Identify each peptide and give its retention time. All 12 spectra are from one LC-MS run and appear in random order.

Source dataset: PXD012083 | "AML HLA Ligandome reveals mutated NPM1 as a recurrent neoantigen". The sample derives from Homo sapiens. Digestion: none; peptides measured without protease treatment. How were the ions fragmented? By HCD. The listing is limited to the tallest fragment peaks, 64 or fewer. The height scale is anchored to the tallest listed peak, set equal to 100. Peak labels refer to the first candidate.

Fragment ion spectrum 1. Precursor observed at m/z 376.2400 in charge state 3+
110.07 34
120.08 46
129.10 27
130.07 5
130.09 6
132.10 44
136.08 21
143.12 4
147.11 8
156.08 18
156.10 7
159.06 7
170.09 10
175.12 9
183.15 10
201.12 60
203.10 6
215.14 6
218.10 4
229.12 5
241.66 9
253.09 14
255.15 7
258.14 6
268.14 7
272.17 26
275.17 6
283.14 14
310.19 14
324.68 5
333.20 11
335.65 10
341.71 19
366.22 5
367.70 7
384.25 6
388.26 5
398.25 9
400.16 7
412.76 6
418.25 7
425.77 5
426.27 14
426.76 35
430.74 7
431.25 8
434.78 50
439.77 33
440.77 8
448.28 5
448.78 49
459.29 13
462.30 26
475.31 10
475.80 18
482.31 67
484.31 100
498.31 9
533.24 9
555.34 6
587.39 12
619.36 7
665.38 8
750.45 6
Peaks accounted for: 132.10 -> y(1) +L; 398.25 -> b(3) +QRL; 341.71 -> b(5)^2 +QR; 448.78 -> b(7)^2 +LT; 498.31 -> b(8)^2 +V; 268.14 -> b(2)-NH3; 255.15 -> b(4)-NH3^2; 665.38 -> b(5)-NH3; 333.20 -> b(5)-NH3^2; 439.77 -> b(7)-H2O^2
Putative IDs:
  QRLQRLTVL [strong, 95%]
Likely co-fragmented peptide: DIFYKAIQK, 3+, precursor 375.88. Ions: 147.11 -> y(1); 229.12 -> b(2); 275.17 -> y(2); 388.26 -> y(3); 459.29 -> y(4); 587.39 -> y(5); 750.45 -> y(6)
tR = 56.2 min

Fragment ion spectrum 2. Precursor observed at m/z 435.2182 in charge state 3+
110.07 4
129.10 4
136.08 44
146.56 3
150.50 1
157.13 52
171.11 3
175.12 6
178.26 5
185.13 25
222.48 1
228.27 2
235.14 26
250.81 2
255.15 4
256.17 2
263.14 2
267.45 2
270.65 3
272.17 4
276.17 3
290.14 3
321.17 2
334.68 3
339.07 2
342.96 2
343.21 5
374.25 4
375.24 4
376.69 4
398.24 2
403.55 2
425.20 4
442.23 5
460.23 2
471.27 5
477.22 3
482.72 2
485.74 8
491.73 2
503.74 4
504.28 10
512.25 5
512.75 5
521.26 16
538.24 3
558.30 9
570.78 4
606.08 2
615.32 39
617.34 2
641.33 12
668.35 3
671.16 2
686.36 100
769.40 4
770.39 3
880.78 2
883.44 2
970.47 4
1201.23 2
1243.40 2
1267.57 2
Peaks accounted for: 175.12 -> y(1) +R; 276.17 -> y(2) +T; 375.24 -> y(3) +V; 504.28 -> y(4) +E; 641.33 -> y(5) +H; 321.17 -> y(5)^2; 769.40 -> y(6) +Q; 883.44 -> y(7) +N; 970.47 -> y(8) +S; 485.74 -> y(8)^2; 521.26 -> y(9)^2 +A; 263.14 -> b(2) +YV; 376.69 -> y(6)-NH3^2; 477.22 -> y(8)-NH3^2; 512.25 -> y(9)-H2O^2; 512.75 -> y(9)-NH3^2; 235.14 -> a(2); 110.07 -> immonium H; 136.08 -> immonium Y
Putative IDs:
  YVASNQHEVTR [very strong, 99%]
tR = 20.9 min

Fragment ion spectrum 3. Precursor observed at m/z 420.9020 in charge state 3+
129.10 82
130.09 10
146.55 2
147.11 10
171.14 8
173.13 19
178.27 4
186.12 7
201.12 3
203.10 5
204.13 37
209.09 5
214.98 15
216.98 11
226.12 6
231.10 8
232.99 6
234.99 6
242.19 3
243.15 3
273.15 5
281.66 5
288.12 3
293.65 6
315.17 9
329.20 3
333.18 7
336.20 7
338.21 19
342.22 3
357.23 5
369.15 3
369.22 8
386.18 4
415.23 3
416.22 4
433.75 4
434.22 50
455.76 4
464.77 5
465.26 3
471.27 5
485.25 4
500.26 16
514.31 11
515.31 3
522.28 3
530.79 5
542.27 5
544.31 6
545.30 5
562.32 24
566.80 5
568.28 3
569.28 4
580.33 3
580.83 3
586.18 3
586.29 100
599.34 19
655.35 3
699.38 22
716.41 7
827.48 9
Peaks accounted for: 147.11 -> y(1) +K; 204.13 -> y(2) +G; 333.18 -> y(3) +E; 434.22 -> y(4) +T; 562.32 -> y(5) +K; 281.66 -> y(5)^2; 338.21 -> y(6)^2 +L; 530.79 -> y(9)^2 +RND; 580.33 -> y(10)^2 +V; 201.12 -> b(2) +TV; 357.23 -> b(3) +R; 471.27 -> b(4) +N; 586.29 -> b(5) +D; 293.65 -> b(5)^2; 699.38 -> b(6) +L; 827.48 -> b(7) +K; 464.77 -> b(8)^2 +T; 129.10 -> y(1)-H2O; 130.09 -> y(1)-NH3; 186.12 -> y(2)-H2O; 315.17 -> y(3)-H2O; 416.22 -> y(4)-H2O; 544.31 -> y(5)-H2O; 273.15 -> y(5)-NH3^2; 329.20 -> y(6)-H2O^2; 522.28 -> y(9)-NH3^2; 568.28 -> b(5)-H2O; 455.76 -> b(8)-H2O^2; 173.13 -> a(2); 415.23 -> p-NH3^3; 203.10 -> int(TE-CO); 231.10 -> int(TE); 242.19 -> int(LK); 288.12 -> int(TEG); 386.18 -> int(RND); 485.25 -> int(VRND); 580.83 -> y(10)^2 iso1
Putative IDs:
  TVRNDLKTEGK [very strong, 99%]
tR = 13.6 min

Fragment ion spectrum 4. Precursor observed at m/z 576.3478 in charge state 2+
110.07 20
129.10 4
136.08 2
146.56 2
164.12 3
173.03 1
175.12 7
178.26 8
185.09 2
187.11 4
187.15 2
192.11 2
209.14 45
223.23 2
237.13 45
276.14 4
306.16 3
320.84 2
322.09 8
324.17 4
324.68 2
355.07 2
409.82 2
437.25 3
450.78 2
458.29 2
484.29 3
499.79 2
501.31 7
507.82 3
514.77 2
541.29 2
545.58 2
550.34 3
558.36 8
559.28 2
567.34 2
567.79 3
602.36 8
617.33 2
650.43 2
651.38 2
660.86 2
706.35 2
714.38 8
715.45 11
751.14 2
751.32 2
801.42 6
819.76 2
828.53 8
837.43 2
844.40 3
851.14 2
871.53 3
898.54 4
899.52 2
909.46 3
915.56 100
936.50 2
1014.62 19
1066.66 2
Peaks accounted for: 175.12 -> y(1) +R; 501.31 -> y(4) +PTK; 602.36 -> y(5) +T; 715.45 -> y(6) +I; 828.53 -> y(7) +L; 915.56 -> y(8) +S; 458.29 -> y(8)^2; 1014.62 -> y(9) +V; 507.82 -> y(9)^2; 237.13 -> b(2) +HV; 324.17 -> b(3) +S; 437.25 -> b(4) +L; 550.34 -> b(5) +I; 651.38 -> b(6) +T; 484.29 -> y(4)-NH3; 898.54 -> y(8)-NH3; 306.16 -> b(3)-H2O; 209.14 -> a(2); 567.34 -> p-H2O^2; 187.11 -> int(VS); 110.07 -> immonium H
Putative IDs:
  HVSLITPTKR [very strong, 99%]
tR = 31.0 min

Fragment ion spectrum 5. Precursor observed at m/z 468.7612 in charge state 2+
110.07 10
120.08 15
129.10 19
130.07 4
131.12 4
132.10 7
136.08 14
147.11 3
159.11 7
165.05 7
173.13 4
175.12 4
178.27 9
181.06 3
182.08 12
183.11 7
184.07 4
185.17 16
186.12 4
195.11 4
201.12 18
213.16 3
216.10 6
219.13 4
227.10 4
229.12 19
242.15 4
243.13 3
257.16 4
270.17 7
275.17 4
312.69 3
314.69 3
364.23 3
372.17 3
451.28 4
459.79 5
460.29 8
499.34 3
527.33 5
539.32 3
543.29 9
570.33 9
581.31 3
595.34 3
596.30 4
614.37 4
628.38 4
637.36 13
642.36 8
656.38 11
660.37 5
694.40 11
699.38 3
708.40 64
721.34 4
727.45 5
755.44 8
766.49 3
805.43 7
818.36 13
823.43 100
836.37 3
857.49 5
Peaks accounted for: 182.08 -> y(1) +Y; 637.36 -> y(5); 708.40 -> y(6) +A; 823.43 -> y(7) +D; 229.12 -> b(2) +ID; 543.29 -> b(5) +ASR; 656.38 -> b(6) +L; 755.44 -> b(7) +V; 805.43 -> y(7)-H2O; 201.12 -> a(2); 628.38 -> a(6); 727.45 -> a(7); 185.17 -> int(LV-CO); 213.16 -> int(LV); 136.08 -> immonium Y
Putative IDs:
  IDASRLVY [very strong, 99%]
tR = 62.3 min

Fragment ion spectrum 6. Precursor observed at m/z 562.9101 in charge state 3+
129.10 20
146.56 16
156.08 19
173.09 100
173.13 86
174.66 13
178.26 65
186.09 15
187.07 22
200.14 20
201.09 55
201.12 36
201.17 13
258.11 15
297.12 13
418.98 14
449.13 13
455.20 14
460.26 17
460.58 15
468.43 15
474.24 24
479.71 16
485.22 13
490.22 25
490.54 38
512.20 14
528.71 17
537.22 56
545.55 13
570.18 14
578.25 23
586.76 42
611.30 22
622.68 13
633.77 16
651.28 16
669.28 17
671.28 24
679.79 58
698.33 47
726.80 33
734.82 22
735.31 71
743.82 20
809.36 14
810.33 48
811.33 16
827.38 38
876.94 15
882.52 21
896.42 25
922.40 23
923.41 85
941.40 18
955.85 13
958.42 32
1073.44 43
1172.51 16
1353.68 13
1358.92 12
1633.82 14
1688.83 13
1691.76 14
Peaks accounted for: 474.24 -> y(4); 611.30 -> y(5) +H; 698.33 -> y(6) +S; 827.38 -> y(7) +E; 958.42 -> y(8) +M; 479.71 -> y(8)^2; 1073.44 -> y(9) +D; 537.22 -> y(9)^2; 1172.51 -> y(10) +V; 586.76 -> y(10)^2; 651.28 -> y(11)^2 +E; 679.79 -> y(12)^2 +G; 743.82 -> y(13)^2 +Q; 201.09 -> b(2) +AE; 186.09 -> y(2)-H2O; 187.07 -> y(2)-NH3; 809.36 -> y(7)-H2O; 810.33 -> y(7)-NH3; 941.40 -> y(8)-NH3; 528.71 -> y(9)-NH3^2; 578.25 -> y(10)-NH3^2; 671.28 -> y(12)-NH3^2; 734.82 -> y(13)-H2O^2; 735.31 -> y(13)-NH3^2; 173.09 -> a(2)
Putative IDs:
  AEQGEVDMESHRNAN [very strong, 99%]
tR = 27.7 min

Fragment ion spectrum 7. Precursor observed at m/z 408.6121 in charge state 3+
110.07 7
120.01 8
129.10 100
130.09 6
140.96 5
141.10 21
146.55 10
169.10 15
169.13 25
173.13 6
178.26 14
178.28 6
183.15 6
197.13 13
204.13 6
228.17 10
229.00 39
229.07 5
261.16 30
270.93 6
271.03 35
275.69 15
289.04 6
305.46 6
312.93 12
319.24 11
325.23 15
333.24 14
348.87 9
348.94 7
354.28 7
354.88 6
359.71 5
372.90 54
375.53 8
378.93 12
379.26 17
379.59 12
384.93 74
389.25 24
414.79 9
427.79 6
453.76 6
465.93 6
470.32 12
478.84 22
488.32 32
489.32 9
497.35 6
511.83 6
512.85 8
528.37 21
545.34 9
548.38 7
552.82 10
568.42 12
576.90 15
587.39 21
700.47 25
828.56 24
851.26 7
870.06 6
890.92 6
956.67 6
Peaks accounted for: 204.13 -> y(2) +GK; 261.16 -> y(3) +G; 389.25 -> y(4) +K; 488.32 -> y(5) +V; 587.39 -> y(6) +V; 700.47 -> y(7) +L; 828.56 -> y(8) +K; 414.79 -> y(8)^2; 956.67 -> y(9) +K; 478.84 -> y(9)^2; 528.37 -> y(10)^2 +V; 576.90 -> y(11)^2 +P; 384.93 -> y(11)^3; 169.10 -> b(2) +AP; 129.10 -> y(1)-H2O; 130.09 -> y(1)-NH3; 470.32 -> y(9)-NH3^2; 141.10 -> a(2); 325.23 -> int(PVK)
Putative IDs:
  APVKKLVVKGGK [very strong, 99%]
tR = 11.1 min

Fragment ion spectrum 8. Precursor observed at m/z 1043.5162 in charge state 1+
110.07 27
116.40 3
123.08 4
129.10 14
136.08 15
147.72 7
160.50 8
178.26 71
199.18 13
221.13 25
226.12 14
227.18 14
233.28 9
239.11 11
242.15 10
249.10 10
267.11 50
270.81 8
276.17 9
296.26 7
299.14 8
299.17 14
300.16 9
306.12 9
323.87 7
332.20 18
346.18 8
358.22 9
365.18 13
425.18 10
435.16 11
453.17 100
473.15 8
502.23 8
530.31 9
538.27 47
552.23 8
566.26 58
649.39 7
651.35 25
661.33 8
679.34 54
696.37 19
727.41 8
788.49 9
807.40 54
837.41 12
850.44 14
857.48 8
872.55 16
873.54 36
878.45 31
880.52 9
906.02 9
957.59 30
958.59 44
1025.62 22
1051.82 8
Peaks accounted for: 365.18 -> y(3) +QAF; 267.11 -> b(2) +HE; 453.17 -> b(4) +GE; 566.26 -> b(5) +I; 679.34 -> b(6) +L; 807.40 -> b(7) +Q; 878.45 -> b(8) +A; 435.16 -> b(4)-H2O; 661.33 -> b(6)-H2O; 239.11 -> a(2); 425.18 -> a(4); 538.27 -> a(5); 651.35 -> a(6); 850.44 -> a(8); 300.16 -> int(GEI); 110.07 -> immonium H
Putative IDs:
  HEGEILQAF [very strong, 99%]
tR = 74.2 min

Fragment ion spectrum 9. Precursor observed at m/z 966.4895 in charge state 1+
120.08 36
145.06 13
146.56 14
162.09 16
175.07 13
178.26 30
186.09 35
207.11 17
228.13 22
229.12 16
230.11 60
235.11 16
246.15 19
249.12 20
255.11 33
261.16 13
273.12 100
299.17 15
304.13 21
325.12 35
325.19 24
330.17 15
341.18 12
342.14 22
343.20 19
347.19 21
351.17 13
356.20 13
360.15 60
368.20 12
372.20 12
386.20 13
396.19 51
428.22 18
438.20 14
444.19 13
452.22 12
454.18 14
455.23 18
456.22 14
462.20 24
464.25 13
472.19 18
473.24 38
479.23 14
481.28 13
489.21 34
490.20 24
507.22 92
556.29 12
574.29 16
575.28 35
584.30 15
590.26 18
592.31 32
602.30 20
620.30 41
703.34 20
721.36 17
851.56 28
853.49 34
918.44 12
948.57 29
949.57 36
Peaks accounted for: 246.15 -> y(2) +QV; 347.19 -> y(3) +T; 235.11 -> b(2) +FS; 507.22 -> b(5) +SGQ; 620.30 -> b(6) +I; 721.36 -> b(7) +T; 228.13 -> y(2)-H2O; 489.21 -> b(5)-H2O; 490.20 -> b(5)-NH3; 703.34 -> b(7)-H2O; 207.11 -> a(2); 592.31 -> a(6); 255.11 -> int(SGQ-H2O); 273.12 -> int(SGQ); 299.17 -> int(GQI); 360.15 -> int(SSGQ); 386.20 -> int(SGQI); 120.08 -> immonium F
Putative IDs:
  FSSGQITQV [very strong, 99%]
tR = 59.8 min

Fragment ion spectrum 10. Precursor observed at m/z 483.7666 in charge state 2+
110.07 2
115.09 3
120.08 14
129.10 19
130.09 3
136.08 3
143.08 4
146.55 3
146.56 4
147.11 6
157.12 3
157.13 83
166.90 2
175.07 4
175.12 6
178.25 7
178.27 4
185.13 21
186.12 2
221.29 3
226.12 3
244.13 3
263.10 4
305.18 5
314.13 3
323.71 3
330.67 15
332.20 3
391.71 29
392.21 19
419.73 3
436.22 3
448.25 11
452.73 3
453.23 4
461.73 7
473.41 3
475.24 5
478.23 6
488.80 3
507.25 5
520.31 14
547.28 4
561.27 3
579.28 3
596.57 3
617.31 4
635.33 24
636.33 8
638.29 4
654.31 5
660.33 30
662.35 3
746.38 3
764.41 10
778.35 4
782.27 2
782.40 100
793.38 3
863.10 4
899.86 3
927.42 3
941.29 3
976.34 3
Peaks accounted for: 147.11 -> y(1) +K; 305.18 -> y(3) +TG; 392.21 -> y(4) +S; 520.31 -> y(5) +K; 635.33 -> y(6) +D; 782.40 -> y(7) +F; 391.71 -> y(7)^2; 448.25 -> y(8)^2 +I; 185.13 -> b(2) +AI; 332.20 -> b(3) +F; 662.35 -> b(6) +DKS; 129.10 -> y(1)-H2O; 130.09 -> y(1)-NH3; 186.12 -> y(2)-H2O; 157.13 -> a(2); 244.13 -> int(DK); 263.10 -> int(FD); 478.23 -> int(FDKS); 120.08 -> immonium F
Putative IDs:
  AIFDKSTGK [very strong, 99%]
tR = 27.5 min

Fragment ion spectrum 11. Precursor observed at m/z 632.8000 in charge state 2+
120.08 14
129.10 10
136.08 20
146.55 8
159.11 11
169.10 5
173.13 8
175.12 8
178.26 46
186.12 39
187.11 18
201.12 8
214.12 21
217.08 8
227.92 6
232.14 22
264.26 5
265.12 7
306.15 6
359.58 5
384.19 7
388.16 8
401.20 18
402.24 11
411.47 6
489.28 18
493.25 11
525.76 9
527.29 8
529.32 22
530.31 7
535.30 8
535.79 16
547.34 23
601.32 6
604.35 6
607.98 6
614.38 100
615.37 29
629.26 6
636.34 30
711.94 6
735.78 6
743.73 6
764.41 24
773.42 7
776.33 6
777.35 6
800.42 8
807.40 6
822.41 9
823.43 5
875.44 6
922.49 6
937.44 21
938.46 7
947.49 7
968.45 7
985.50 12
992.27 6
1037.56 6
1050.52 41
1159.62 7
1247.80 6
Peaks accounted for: 175.12 -> y(1) +R; 232.14 -> y(2) +G; 402.24 -> y(4) +GI; 489.28 -> y(5) +S; 636.34 -> y(6) +F; 764.41 -> y(7) +Q; 629.26 -> b(6); 776.33 -> b(7) +F; 875.44 -> y(8)-NH3; 120.08 -> immonium F
Putative IDs:
  [Gln->pyro-Glu]-QSSSQQFSGIGR [very strong, 99%]
tR = 53.8 min

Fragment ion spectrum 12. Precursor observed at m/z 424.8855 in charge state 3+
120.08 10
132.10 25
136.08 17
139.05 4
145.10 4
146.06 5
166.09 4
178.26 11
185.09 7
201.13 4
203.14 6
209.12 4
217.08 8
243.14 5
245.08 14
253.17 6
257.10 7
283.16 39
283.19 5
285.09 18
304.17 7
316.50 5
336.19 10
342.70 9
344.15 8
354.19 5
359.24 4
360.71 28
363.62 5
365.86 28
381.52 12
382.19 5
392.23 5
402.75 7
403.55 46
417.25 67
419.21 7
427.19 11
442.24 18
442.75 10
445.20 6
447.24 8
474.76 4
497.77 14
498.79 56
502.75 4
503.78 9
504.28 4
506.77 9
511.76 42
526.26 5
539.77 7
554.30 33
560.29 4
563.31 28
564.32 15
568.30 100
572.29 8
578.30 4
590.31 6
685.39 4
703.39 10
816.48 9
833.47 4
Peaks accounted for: 132.10 -> y(1) +L; 417.25 -> y(3) +RE; 564.32 -> y(4) +F; 360.71 -> y(5)^2 +R; 498.79 -> y(7)^2 +YL; 563.31 -> y(8)^2 +E; 243.14 -> y(2)-H2O; 703.39 -> y(5)-NH3; 816.48 -> y(6)-NH3; 554.30 -> y(8)-H2O^2; 403.55 -> p-CH4SO^3; 419.21 -> p-NH3^3; 120.08 -> immonium F; 136.08 -> immonium Y
Putative IDs:
  M[Oxidation]EYLRFREL [very strong, 99%]
tR = 68.5 min